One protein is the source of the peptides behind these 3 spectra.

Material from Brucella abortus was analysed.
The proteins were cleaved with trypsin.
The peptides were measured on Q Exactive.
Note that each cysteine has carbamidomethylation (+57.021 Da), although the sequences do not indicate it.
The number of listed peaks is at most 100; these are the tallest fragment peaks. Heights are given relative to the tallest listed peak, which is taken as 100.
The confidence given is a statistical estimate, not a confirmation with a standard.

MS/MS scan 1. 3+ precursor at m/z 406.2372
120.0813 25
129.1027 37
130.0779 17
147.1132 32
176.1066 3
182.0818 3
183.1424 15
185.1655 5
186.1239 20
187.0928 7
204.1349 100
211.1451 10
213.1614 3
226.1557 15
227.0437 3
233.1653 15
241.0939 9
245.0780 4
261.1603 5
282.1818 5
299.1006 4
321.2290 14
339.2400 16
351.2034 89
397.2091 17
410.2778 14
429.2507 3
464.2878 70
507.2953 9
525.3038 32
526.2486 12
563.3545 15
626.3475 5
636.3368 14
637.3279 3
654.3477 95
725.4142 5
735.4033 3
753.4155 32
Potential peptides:
* KPLADEVLFGK (high)
Fragment matches:
- Imm-F, 120.0813
- y1-H2O, 129.1027
- y1, 147.1132
- y3(2+), 176.1066
- internal VL-CO, 185.1655
- y2-H2O, 186.1239
- y2, 204.1349
- internal PL, 211.1451
- internal VL, 213.1614
- b2, 226.1557
- internal LF-CO, 233.1653
- internal DE, 245.0780
- internal LF, 261.1603
- y5(2+), 282.1818
- b3-H2O, 321.2290
- b3, 339.2400
- y3, 351.2034
- internal PLAD, 397.2091
- b4, 410.2778
- y4, 464.2878
- b5, 525.3038
- internal PLADE, 526.2486
- y5, 563.3545
- b6-H2O, 636.3368
- b6, 654.3477
- b7-H2O, 735.4033
- b7, 753.4155

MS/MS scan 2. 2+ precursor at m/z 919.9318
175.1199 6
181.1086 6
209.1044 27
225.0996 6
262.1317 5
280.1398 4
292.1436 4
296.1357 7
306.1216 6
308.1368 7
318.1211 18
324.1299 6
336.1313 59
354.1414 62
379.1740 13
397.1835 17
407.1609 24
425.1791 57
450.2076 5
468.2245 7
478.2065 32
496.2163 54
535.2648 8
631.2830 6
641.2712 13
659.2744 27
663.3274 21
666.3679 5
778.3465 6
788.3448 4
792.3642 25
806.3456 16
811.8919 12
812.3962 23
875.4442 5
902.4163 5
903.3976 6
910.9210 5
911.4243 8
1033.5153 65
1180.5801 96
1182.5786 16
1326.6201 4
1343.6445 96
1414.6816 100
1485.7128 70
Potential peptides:
* ESHAAYFLQEQQMTR (high)
Fragment matches:
- y1, 175.1199
- internal HA-CO, 181.1086
- internal HA, 209.1044
- internal SH, 225.0996
- internal HAA, 280.1398
- internal SHA, 296.1357
- b3-H2O, 336.1313
- b3, 354.1414
- a4, 397.1835
- b4-H2O, 407.1609
- b4, 425.1791
- a5, 468.2245
- b5-H2O, 478.2065
- b5, 496.2163
- y4, 535.2648
- a6, 631.2830
- b6-H2O, 641.2712
- b6, 659.2744
- y5, 663.3274
- b7-H2O, 788.3448
- y6, 792.3642
- b7, 806.3456
- y13(2+), 811.8919
- y7-H2O, 902.4163
- y7-NH3, 903.3976
- precursor-H2O(2+), 910.9210
- precursor-NH3(2+), 911.4243
- y8, 1033.5153
- y9, 1180.5801
- y10-NH3, 1326.6201
- y10, 1343.6445
- y11, 1414.6816
- y12, 1485.7128

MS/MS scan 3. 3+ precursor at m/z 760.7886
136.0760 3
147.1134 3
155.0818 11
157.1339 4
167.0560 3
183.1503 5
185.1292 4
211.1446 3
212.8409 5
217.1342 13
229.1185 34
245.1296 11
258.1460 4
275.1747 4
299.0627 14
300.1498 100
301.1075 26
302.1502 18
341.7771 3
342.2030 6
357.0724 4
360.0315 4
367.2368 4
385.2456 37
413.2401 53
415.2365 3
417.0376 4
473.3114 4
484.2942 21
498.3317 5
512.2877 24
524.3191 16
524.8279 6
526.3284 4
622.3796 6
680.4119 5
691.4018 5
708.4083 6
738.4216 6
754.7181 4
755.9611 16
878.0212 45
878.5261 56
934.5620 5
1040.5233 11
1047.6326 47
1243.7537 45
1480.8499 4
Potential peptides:
* LDAIIPFGPLPVPVIHQVVQK (high)
Fragment matches:
- y1, 147.1134
- internal GP, 155.0818
- internal AI-CO, 157.1339
- internal IP-CO, 183.1503
- internal AI, 185.1292
- internal IP, 211.1446
- internal PF-CO, 217.1342
- b2, 229.1185
- internal PF, 245.1296
- y2-NH3, 258.1460
- y2, 275.1747
- internal PFG, 302.1502
- a4, 385.2456
- b4, 413.2401
- internal IPFG, 415.2365
- y4, 473.3114
- a5, 498.3317
- internal PFGPL, 512.2877
- y9(2+), 524.3191
- b5, 526.3284
- y11(2+), 622.3796
- y6, 738.4216
- y14(2+), 755.9611
- y16(2+), 878.0212
- y16(2+) isotope, 878.5261
- y17(2+), 934.5620
- y9, 1047.6326
- y11, 1243.7537

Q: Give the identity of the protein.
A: ClpA, ATP-dependent Clp protease, ATP-binding subunit ClpA (clpA, Q57CX0).

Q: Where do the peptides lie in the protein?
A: ESHAAYFLQEQQMTR (118-132), LDAIIPFGPLPVPVIHQVVQK (656-676), KPLADEVLFGK (726-736).

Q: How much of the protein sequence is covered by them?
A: Coverage by residue: 47 of 824 (6%).